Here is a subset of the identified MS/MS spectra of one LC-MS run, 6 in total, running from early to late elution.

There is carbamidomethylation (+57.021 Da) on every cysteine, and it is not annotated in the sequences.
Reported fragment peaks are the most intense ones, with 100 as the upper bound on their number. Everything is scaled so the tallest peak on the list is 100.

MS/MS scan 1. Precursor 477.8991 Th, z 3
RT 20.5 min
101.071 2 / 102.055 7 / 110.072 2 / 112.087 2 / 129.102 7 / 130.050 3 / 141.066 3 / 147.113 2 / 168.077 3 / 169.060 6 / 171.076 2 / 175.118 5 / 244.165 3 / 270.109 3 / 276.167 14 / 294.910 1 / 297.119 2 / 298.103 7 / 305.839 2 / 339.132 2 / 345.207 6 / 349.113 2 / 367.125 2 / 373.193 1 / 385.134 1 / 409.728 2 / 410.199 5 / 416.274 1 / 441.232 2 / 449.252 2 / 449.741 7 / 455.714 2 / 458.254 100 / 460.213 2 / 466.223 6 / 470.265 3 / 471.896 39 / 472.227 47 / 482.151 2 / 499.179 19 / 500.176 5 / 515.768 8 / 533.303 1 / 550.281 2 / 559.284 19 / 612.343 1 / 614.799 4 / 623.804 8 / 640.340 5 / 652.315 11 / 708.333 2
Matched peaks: y1 +R 175.118, y2 +T 276.167, y4 +KE 533.303, y5++ +R 345.207, y6++ +E 409.728, y7++ +P 458.254, y8++ +D 515.768, y9++ +S 559.284, y9+++ 373.193, y10++ +E 623.804, y11++ +G 652.315, y7-H2O++ 449.252, y7-NH3++ 449.741, y9-H2O++ 550.281, y10-H2O++ 614.799, b2-H2O 168.077, b2-NH3 169.060, b3-H2O 297.119, b3-NH3 298.103, b4-NH3 385.134, b5-H2O 499.179, a1 101.071, precursor-H2O+++ 471.896, precursor-NH3+++ 472.227, int. PERKE 640.340, E immonium 102.055, R-NH3 immonium 112.087
Rank 1: QGESDPERKETR
How sure: almost certain
Elemental formula: C56H94N20O24; Matched intensity: 84%; Backbone bonds with an ion: 10 of 11; Protein: Cullin-3 (CUL3, Q13618); Location: 681-692

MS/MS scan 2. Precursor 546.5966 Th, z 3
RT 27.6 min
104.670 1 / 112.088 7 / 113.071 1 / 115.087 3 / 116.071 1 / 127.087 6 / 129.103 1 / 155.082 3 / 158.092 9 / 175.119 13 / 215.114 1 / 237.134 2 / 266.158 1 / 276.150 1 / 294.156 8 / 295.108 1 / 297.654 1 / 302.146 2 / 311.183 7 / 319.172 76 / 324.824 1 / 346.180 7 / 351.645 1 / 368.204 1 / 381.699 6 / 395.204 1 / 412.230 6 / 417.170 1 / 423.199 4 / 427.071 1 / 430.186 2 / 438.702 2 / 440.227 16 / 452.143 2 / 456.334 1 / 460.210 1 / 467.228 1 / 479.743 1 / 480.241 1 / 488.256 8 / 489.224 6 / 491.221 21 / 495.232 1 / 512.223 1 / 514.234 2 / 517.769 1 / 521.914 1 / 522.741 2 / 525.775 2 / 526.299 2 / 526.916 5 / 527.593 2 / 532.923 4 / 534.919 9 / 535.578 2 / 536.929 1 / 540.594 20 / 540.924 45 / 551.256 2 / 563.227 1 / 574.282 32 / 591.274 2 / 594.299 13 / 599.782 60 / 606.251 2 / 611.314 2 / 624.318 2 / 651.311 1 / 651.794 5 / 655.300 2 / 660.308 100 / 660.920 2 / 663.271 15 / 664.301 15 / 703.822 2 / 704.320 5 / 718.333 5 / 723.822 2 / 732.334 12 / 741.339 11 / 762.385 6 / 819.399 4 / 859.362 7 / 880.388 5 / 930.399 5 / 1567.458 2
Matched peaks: y1 +R 175.119, y3 +SG 319.172, y5 +GD 491.221, y6 +D 606.251, y7 +G 663.271, y9++ +GR 438.702, y11++ +PA 522.741, y12++ +G 551.256, y13++ +P 599.782, y14++ +E 664.301, b2 +GP 155.082, b3 +R 311.183, b4 +E 440.227, b6 +PG 594.299, b6++ 297.654, b7++ +P 346.180, b8 +A 762.385, b8++ 381.699, b10++ +GR 488.256, b12++ +GD 574.282, b14++ +GD 660.308, b15++ +S 703.822, b16++ +G 732.334, y1-NH3 158.092, y2-NH3 215.114, y3-NH3 302.146, y4-NH3 417.170, y9-NH3 859.362, y9-NH3++ 430.186, y10-NH3 930.399, y11-NH3++ 514.234, y13-NH3++ 591.274, y14-H2O++ 655.300, b3-NH3 294.156, b4-NH3 423.199, b10-NH3++ 479.743, b14-H2O++ 651.311, b14-NH3++ 651.794, b16-NH3++ 723.822, a2 127.087, a4 412.230, precursor-H2O+++ 540.594, precursor-NH3+++ 540.924, R-NH3 immonium 112.088, b10-NH3++ M+1 480.241
Rank 1: GPREPGPAGRGDGDSGR
How sure: almost certain
Elemental formula: C64H104N26O25; Matched intensity: 84%; Backbone bonds with an ion: 13 of 16; Protein: Epiplakin (EPPK1, P58107)

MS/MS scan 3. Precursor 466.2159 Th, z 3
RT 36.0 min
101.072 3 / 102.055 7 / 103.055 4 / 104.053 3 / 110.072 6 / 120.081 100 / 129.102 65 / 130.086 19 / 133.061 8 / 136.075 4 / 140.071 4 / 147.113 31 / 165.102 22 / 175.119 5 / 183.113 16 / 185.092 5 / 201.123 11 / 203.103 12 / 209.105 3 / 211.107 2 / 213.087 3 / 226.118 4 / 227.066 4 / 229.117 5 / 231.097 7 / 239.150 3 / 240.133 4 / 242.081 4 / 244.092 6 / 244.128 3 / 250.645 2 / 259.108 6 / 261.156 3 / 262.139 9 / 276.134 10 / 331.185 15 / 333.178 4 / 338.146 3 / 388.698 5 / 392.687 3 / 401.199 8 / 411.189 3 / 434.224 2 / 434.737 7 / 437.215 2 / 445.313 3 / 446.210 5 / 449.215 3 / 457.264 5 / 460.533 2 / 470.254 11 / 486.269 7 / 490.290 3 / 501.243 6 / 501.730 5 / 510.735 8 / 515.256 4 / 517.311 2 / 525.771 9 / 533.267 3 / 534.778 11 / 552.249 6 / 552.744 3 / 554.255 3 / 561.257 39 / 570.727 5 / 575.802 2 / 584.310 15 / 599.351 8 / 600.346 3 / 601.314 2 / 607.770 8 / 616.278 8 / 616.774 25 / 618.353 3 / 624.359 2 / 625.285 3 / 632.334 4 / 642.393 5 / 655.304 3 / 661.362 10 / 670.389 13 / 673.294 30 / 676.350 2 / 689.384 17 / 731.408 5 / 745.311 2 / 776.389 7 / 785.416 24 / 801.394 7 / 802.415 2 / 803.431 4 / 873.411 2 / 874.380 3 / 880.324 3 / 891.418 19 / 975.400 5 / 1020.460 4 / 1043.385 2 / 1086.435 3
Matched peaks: y1 +K 147.113, y3 +GE 333.178, y4 +T 434.224, y6 +AR 661.362, y6++ 331.185, y7 +D 776.389, y7++ 388.698, y8 +D 891.418, y8++ 446.210, y9 +E 1020.460, y9++ 510.735, y11++ +QT 625.285, b2 +FQ 276.134, y1-H2O 129.102, y1-NH3 130.086, y4-NH3++ 209.105, y8-H2O 873.411, y9-H2O++ 501.730, y11-H2O++ 616.278, b2-NH3 259.108, int. TE-CO 203.103, int. TE-H2O 213.087, int. TE 231.097, Q immonium 101.072, E immonium 102.055, F immonium 120.081
Rank 1: FQTEDDARTGEK
How sure: almost certain
Elemental formula: C57H89N17O24; Matched intensity: 43%; Backbone bonds with an ion: 9 of 11; Protein: Protein scribble homolog (SCRIB, Q14160); Location: 398-409

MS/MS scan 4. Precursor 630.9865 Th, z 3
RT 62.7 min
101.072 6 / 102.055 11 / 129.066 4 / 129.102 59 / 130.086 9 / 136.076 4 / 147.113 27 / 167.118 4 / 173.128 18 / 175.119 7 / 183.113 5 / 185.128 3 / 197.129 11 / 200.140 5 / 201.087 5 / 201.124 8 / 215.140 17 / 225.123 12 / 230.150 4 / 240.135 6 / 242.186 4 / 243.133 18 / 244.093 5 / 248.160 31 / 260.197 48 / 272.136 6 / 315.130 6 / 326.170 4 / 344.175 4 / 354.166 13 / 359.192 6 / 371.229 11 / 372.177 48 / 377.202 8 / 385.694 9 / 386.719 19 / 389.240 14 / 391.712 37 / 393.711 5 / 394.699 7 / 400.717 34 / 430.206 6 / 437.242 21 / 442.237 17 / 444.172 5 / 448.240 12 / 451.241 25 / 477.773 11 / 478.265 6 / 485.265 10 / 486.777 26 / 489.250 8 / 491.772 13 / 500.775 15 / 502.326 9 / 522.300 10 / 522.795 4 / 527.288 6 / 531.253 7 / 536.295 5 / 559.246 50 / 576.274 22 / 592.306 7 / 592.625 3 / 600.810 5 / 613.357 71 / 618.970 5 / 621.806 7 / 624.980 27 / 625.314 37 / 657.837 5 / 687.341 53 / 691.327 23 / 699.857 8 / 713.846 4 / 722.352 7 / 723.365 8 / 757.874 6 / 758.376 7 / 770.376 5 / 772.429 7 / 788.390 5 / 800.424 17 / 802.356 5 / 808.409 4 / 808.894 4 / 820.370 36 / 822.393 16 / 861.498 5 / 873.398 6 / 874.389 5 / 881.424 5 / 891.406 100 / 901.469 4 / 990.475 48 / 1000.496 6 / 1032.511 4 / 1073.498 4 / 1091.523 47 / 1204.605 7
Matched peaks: y1 +K 147.113, y2 +T 248.160, y3 +E 377.202, y4 +A 448.240, y6 +NE 691.327, y7 +E 820.370, y8 +A 891.406, y9 +V 990.475, y10 +T 1091.523, y11 +L 1204.605, b2 +RD 272.136, b4 +TG 430.206, b5 +E 559.246, b6 +K 687.341, b6++ 344.175, b7 +L 800.424, b7++ 400.717, b8 +T 901.469, b8++ 451.241, b9++ +V 500.775, b10++ +A 536.295, b11++ +E 600.810, b12++ +N 657.837, b13++ +E 722.352, b14++ +A 757.874, b15++ +E 822.393, y1-H2O 129.102, y1-NH3 130.086, y2-H2O 230.150, y3-H2O 359.192, y7-H2O 802.356, y8-H2O 873.398, b7-H2O++ 391.712, b8-H2O++ 442.237, b9-H2O++ 491.772, b10-H2O++ 527.288, b11-NH3++ 592.306, b13-NH3++ 713.846, a5 531.253, a7 772.429, precursor-H2O+++ 624.980, precursor-NH3+++ 625.314, int. TV-CO 173.128, int. TV-H2O 183.113, int. LT-H2O 197.129, int. AE 201.087, int. TV 201.124, int. LT 215.140, int. KL 242.186, int. EN 244.093, int. AEN 315.130, int. EKL 371.229, int. AENE 444.172, E immonium 102.055, b14++ M+1 758.376
Rank 1: RDTGEKLTVAENEAETK
How sure: almost certain
Elemental formula: C77H131N23O32; Matched intensity: 65%; Backbone bonds with an ion: 14 of 16; Protein: Bifunctional glutamate/proline--tRNA ligase (EPRS1, P07814); Location: 1384-1400

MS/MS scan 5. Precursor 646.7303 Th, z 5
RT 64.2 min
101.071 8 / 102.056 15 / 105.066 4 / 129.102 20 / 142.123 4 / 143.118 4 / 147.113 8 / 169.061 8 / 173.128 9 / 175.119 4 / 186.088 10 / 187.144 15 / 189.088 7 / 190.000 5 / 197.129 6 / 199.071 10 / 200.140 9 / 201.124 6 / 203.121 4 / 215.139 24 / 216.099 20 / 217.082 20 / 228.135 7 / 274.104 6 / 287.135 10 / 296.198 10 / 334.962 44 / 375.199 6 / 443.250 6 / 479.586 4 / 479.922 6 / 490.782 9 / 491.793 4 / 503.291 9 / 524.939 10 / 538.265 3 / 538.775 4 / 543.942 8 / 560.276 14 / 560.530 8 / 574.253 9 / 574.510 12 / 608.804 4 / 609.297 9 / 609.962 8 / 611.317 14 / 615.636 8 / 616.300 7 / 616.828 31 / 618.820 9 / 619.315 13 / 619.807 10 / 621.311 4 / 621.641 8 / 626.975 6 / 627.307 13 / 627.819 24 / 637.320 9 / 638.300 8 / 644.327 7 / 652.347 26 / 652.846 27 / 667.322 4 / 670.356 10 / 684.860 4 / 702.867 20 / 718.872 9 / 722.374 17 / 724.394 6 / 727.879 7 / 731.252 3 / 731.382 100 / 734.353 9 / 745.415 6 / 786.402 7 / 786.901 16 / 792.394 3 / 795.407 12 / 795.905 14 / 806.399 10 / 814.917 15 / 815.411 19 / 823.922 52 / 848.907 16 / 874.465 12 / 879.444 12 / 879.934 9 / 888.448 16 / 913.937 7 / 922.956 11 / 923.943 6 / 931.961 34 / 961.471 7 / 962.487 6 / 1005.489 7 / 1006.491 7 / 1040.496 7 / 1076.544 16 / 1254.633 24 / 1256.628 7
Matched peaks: y1 +K 147.113, y10++ 616.828, y11++ +A 652.347, y12++ +T 702.867, y13++ +G 731.382, y14++ +Q 795.407, y15++ +G 823.922, y16++ +E 888.448, y17++ +S 931.961, y17+++ 621.641, b2 +LT 215.139, b4 +VE 443.250, b6 +NS 644.327, b12 1254.633, b12++ 627.819, b14++ +IS 727.879, b15++ +E 792.394, y1-H2O 129.102, y13-H2O++ 722.374, y14-H2O++ 786.402, y14-NH3++ 786.901, y15-H2O++ 814.917, y15-NH3++ 815.411, y16-H2O++ 879.444, y16-NH3++ 879.934, y17-H2O++ 922.956, b2-H2O 197.129, b3-H2O 296.198, b12-H2O++ 618.820, b14-H2O++ 718.872, a2 187.144, int. TV-CO 173.128, int. GQ 186.088, int. SE-CO 189.088, int. SE-H2O 199.071, int. TV 201.124, int. SE 217.082, int. SEG 274.104, int. PKQEAG 611.317, Q immonium 101.071, E immonium 102.056, y11++ M+1 652.846, y14++ M+1 795.905
Rank 1: LTVENSPKQEAGISEGQGTAGEEEEKKKQK
How sure: highly likely
Elemental formula: C134H225N39O53; Matched intensity: 60%; Backbone bonds with an ion: 13 of 29; Protein: Density-regulated protein (DENR, O43583); Location: 68-97
Probably mixed in: SQAMEELKAER (2+), giving y1 175.119, b2 216.099, b3 287.135, y3 375.199, y4 503.291, y7 874.465, y9 1076.544

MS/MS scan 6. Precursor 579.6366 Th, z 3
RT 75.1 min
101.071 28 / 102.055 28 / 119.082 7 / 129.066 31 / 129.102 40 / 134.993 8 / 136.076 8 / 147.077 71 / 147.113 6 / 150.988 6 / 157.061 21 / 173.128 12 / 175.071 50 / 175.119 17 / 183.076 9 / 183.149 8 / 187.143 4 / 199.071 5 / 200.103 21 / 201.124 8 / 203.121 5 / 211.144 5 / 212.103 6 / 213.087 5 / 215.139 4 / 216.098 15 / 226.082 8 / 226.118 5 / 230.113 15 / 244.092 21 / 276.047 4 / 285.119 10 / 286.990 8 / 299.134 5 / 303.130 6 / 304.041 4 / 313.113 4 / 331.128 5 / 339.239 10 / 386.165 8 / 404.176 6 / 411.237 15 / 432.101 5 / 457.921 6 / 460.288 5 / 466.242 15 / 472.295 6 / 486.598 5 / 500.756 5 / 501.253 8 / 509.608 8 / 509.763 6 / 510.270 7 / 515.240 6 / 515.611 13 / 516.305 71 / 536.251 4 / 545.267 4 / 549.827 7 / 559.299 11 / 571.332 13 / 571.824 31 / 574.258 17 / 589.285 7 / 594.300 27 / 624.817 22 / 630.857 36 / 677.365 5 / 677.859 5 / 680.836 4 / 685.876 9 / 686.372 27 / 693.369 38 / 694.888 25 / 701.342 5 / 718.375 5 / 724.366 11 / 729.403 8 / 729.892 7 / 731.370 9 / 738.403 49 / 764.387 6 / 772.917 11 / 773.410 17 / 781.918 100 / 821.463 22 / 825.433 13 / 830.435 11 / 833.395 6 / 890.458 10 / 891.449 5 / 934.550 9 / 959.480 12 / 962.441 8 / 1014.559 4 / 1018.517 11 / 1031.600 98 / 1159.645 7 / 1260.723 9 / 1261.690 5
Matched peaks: y1 +R 175.119, y3 +YQ 466.242, y4 +Q 594.300, y5 +V 693.369, y6 +K 821.463, y6++ 411.237, y7 +L 934.550, y8 +P 1031.600, y8++ 516.305, y10++ +TQ 630.857, y11++ +Q 694.888, y12++ +S 738.403, y13++ +S 781.918, y14++ +S 825.433, b2 +SS 175.071, y9-NH3++ 571.824, y11-H2O++ 685.876, y11-NH3++ 686.372, y12-H2O++ 729.403, y12-NH3++ 729.892, y13-H2O++ 772.917, y13-NH3++ 773.410, b2-H2O 157.061, b3-H2O 244.092, b4-H2O 331.128, a2 147.077, int. PL-CO 183.149, int. PL 211.144, int. QT-H2O 212.103, int. SQ 216.098, int. QP 226.118, int. QT 230.113, int. SSQ-H2O 285.119, int. SSQ 303.130, int. PLK 339.239, int. SSQT 404.176, Q immonium 101.071, Y immonium 136.076
Rank 1: SSSSQTQPLKVQYQR
How sure: almost certain
Elemental formula: C73H121N23O26; Matched intensity: 63%; Backbone bonds with an ion: 12 of 14; Protein: Golgin subfamily B member 1 (GOLGB1, Q14789); Location: 2993-3007

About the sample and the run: This sample is of Homo sapiens origin. Recorded for this sample: strain: HCC1143; material: cells; extract: HLA class I bound peptides (immunoprecipitation); method: Q Exactive. Fragmentation: HCD.